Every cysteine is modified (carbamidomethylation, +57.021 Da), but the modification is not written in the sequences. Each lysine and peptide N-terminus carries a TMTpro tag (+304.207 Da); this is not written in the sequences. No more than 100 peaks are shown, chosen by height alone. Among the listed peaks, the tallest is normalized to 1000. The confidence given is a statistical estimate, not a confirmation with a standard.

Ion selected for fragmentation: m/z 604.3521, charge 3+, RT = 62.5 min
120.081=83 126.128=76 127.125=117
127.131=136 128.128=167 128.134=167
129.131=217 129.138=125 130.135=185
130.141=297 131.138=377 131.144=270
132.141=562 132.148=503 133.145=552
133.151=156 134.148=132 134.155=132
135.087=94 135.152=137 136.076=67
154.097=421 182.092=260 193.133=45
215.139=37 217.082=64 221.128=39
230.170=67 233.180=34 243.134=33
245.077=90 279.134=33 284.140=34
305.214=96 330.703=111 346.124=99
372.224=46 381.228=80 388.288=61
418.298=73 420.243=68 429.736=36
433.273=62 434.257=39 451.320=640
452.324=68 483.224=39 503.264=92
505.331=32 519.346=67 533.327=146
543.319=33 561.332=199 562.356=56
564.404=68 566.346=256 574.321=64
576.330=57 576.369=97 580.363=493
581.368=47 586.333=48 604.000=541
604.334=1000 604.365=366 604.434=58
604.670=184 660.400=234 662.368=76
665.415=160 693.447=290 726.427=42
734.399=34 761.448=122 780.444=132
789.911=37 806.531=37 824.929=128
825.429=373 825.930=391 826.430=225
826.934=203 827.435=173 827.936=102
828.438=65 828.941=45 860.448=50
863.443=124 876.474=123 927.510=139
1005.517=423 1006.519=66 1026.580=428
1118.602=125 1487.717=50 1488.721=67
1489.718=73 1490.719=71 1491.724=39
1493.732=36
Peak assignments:
451.320  y1
580.363  y2
693.447  y3
806.531  y4
576.330  y7++
433.273  b1
561.332  b2
660.400  b3
761.448  b4
876.474  b5
1005.517  b6
1118.602  b7
562.356  y2-H2O
543.319  b2-H2O
346.124  internal TDE
305.214  intact tag
126.128  reporter ion
127.125  reporter ion
127.131  reporter ion
128.128  reporter ion
128.134  reporter ion
129.131  reporter ion
129.138  reporter ion
130.135  reporter ion
130.141  reporter ion
131.138  reporter ion
131.144  reporter ion
132.141  reporter ion
132.148  reporter ion
133.145  reporter ion
133.151  reporter ion
134.148  reporter ion
134.155  reporter ion
135.152  reporter ion
452.324  y1 M+1
581.368  y2 M+1
1006.519  b6 M+1
Assignment: QQVTDELLEK
Posterior probability: 0.99
Other contenders: none
Mods: only the fixed ones; Error: +0.6 ppm; Intensity explained: 48%; Backbone bonds with an ion: 9 of 9

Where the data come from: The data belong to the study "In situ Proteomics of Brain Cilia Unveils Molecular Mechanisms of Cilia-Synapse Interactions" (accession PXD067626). Taxonomy: Mus musculus. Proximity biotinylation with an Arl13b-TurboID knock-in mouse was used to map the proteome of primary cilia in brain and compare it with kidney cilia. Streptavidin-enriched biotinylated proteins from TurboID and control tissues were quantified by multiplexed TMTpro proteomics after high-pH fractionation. Conditions of this sample: extract: streptavidin-enriched biotinylated proteins; fraction: fraction 4. Proteins were cut into peptides with trypsin. Method used for fragmentation: HCD.